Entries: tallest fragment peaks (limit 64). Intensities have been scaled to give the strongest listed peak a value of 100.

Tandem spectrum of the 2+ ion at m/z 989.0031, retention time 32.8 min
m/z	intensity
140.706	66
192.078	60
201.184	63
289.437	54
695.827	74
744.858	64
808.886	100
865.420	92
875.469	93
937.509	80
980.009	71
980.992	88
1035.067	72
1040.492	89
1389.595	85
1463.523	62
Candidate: MTGAGLRESHPHDVQITK
Confidence in the match: about even
Measured neutral mass: 1975.992 Da
Identified fragments: {"937.509": "y8", "1040.492": "b10", "744.858": "b14++", "808.886": "b15++", "865.420": "b16++", "980.009": "precursor-H2O++"}

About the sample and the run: The sample was prepared from Bacillus atrophaeus ATCC 9372. The sample: strain: ATCC 9372; material: spores; extract: SDS-PAGE single band, trypsin digest. The digesting enzyme was trypsin. Mass spectrometer used: Q Exactive HF.